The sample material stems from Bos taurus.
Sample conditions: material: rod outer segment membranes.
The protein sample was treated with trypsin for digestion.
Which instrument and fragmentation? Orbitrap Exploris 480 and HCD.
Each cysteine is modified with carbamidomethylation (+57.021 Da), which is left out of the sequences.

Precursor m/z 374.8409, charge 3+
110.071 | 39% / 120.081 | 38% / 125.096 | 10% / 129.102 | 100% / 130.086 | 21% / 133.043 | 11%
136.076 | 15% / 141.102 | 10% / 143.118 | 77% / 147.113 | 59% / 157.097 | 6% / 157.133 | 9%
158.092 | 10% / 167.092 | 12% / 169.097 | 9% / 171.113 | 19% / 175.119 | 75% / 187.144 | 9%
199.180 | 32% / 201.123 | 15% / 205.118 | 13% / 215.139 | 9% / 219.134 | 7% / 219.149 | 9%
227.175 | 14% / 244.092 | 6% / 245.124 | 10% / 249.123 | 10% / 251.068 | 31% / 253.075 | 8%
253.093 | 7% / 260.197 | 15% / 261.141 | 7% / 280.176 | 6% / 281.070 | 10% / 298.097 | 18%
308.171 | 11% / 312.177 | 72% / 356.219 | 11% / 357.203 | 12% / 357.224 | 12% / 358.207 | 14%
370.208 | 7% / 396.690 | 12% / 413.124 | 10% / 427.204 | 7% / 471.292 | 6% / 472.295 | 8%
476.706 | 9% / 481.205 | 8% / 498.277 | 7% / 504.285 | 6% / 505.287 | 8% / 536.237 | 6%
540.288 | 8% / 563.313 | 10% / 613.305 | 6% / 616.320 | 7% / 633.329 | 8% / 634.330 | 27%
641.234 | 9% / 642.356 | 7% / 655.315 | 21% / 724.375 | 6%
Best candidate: GLCHDIDHR
Confidence in the match: 0.99
Molecular formula: C45H71N17O15S
Calculated monoisotopic mass: 1121.5036 Da
Explained intensity: 35%
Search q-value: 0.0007
Taxon: Bos taurus
Peptide ends: one end was not made by the enzyme
Order taken from the database: G1-L2
Fragment annotation: 110.071 (immonium H); 133.043 (immonium C(cam)); 143.118 (a2); 158.092 (y1-NH3); 171.113 (b2); 175.119 (y1); 312.177 (y2); 396.690 (y6²⁺); 413.124 (CHD internal); 427.204 (y3); 476.706 (y7²⁺); 481.205 (HDID internal); 540.288 (y4); 655.315 (y5)